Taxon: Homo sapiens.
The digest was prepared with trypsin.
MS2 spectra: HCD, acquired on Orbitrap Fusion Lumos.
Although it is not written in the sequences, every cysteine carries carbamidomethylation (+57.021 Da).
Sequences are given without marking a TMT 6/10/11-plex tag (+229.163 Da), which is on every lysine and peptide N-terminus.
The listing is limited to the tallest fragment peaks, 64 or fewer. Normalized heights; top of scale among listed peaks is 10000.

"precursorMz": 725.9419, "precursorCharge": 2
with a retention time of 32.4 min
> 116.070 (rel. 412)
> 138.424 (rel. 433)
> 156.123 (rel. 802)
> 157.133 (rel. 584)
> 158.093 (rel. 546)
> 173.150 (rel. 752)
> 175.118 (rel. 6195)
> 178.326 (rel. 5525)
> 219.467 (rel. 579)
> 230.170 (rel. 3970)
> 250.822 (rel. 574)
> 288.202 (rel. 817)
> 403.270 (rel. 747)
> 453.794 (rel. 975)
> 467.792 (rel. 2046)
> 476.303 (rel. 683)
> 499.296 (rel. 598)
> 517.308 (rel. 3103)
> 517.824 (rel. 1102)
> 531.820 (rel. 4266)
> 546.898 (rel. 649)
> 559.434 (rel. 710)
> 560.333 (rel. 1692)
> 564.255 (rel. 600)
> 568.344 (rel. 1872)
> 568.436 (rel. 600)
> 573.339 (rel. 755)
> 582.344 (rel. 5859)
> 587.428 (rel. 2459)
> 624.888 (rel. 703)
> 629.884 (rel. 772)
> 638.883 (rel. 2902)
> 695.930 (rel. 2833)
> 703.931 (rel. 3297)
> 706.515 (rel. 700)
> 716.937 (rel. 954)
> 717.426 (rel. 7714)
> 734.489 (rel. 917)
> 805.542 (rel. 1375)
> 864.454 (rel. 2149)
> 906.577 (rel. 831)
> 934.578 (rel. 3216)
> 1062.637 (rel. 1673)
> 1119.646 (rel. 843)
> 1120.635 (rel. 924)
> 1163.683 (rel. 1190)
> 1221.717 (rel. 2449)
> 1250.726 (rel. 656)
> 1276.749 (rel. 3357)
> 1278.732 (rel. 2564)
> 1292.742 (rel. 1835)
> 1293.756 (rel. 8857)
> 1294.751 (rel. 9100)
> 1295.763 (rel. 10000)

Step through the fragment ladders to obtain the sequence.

Taking the precursor at m/z 725.9419 with its charge of 2+, we get a neutral mass of 1449.869 Da.

y series, C-terminal end first, starting from the mass of water plus a proton (19.018):
y1 175.118: +156.100 = R
y2 288.202: +113.084 = L/I
y4 517.308: +229.106 = a gap that fits Q + T (order open)
y 864.454: +347.146 = unidentified residues
Final y -> MH+: 586.42 = K(+229.16) with the terminal +229.16

b series, N-terminal end first, starting from the mass of a proton (1.007):
b1 587.428: +586.421 = K(+229.16) with the terminal +229.16
b2 734.489: +147.061 = F
b3 805.542: +71.053 = A
b4 934.578: +129.036 = E
b5 1062.637: +128.059 = Q
b6 1163.683: +101.046 = T
b7 1276.749: +113.066 = L/I
What is left from the last b ion to MH+ less water: 156.12 = R

Matched peptide: KFAEQTLR. Calculated mass: 1449.871 Da. Caveat: nothing in these steps tells L from I.

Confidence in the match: 0.99
Fragment annotation: y1 at 175.118, y2 at 288.202, y4 at 517.308, y7 at 864.454, b1 at 587.428, b2 at 734.489, b3 at 805.542, b4 at 934.578, b4++ at 467.792, b5 at 1062.637, b5++ at 531.820, b6 at 1163.683, b6++ at 582.344, b7 at 1276.749, b7++ at 638.883, y1-NH3 at 158.093, y4-H2O at 499.296, b6-H2O++ at 573.339, b7-H2O++ at 629.884, a1 at 559.434, a4 at 906.577, precursor-H2O++ at 716.937, precursor-NH3++ at 717.426, whole tag at 230.170